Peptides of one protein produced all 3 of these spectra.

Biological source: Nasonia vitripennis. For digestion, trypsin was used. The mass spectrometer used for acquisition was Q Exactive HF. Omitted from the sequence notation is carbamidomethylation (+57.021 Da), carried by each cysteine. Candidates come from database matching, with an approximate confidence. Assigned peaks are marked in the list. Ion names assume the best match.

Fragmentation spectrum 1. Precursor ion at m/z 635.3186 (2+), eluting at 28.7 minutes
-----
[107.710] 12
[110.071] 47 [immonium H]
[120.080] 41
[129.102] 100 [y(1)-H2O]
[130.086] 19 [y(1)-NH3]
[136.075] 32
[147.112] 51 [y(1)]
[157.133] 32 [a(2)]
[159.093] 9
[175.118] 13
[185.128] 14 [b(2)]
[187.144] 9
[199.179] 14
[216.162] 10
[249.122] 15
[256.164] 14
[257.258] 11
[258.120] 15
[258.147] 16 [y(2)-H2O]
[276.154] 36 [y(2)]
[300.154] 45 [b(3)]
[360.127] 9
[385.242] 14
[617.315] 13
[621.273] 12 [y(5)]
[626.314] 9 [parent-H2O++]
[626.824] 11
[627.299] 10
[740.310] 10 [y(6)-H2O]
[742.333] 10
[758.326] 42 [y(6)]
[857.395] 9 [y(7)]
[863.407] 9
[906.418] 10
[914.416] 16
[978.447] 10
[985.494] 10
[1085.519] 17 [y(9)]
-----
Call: LADLVHTEDEK - 99%

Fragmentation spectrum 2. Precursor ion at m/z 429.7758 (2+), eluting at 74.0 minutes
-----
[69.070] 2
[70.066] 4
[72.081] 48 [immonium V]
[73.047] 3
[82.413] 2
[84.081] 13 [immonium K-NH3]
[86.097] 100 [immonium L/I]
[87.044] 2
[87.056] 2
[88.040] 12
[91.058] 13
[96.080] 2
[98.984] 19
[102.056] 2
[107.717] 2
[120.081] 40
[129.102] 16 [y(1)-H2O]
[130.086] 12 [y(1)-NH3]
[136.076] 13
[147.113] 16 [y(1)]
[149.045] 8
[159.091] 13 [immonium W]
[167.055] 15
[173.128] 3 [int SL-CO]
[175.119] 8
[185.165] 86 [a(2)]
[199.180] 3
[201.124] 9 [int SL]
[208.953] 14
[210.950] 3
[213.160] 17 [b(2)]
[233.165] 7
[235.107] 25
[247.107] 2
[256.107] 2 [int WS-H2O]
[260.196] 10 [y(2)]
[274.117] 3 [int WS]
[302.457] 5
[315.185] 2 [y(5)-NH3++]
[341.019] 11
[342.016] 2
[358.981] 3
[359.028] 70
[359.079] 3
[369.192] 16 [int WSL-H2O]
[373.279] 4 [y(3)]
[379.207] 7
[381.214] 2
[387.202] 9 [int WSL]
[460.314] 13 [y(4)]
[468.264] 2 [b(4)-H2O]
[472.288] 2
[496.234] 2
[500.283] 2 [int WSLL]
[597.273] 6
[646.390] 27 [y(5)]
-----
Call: LVWSLLK - 99%

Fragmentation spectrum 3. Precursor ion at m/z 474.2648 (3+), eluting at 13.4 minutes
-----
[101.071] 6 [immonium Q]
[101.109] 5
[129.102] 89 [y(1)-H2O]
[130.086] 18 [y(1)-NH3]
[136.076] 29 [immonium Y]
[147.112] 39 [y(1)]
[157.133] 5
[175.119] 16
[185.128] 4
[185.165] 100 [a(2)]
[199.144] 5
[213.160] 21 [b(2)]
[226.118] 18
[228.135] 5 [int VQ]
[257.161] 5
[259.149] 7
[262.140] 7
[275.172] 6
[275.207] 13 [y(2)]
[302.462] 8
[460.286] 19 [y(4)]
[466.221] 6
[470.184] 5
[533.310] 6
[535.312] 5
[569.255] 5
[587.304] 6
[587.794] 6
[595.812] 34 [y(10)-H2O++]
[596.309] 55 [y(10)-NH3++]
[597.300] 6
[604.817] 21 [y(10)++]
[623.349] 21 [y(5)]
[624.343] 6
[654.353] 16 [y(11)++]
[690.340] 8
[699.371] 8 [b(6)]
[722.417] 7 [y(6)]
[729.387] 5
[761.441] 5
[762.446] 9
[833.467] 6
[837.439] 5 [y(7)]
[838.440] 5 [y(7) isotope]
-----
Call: LVQDKDVYANKK - 99%

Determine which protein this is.
Armadillo repeat-containing protein gudu (A0A7M7TB19).

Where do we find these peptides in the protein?
LVQDKDVYANKK (386-397), LVWSLLK (514-520), LADLVHTEDEK (599-609).

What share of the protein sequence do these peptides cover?
The protein has 693 residues and they cover 30 of them (4%).